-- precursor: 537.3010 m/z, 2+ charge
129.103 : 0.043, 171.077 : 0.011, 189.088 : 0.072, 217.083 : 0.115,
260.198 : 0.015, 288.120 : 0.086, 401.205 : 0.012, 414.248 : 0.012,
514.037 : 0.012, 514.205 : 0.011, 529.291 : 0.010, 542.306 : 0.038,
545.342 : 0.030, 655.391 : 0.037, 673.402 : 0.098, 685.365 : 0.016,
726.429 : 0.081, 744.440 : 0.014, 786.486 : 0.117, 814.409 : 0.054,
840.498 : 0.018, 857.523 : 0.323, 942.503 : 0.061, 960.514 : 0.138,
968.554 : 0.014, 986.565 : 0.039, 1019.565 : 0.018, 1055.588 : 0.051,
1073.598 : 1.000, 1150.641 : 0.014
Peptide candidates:
- SEALQREKI - 99%
Mods: none
Molecular formula: C45H80N14O16
Intensity explained: 84%
Bond coverage: 8 of 8
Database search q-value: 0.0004
From protein: Interferon-induced GTP-binding protein Mx1 (MX1, P20591)
Location: 293-301
Measured neutral mass: 1072.587 Da
Stretches of unproven order: none
Assigned peaks: 1073.598 precursor, 857.523 y7, 786.486 y6, 217.083 b2, 673.402 y5, 288.120 b3, 189.088 a2, 942.503 b8, 814.409 b7, 986.565 y8, 542.306 internal-QREK, 655.391 y5-H2O, 545.342 y4, 840.498 y7-NH3, 685.365 b6, 260.198 y2, 968.554 y8-H2O, 414.248 internal-REK, 401.205 b4

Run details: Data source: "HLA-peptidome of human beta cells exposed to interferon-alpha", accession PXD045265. The sample originates from Homo sapiens. No protease was used to prepare these peptides. Source instrument: Q Exactive HF.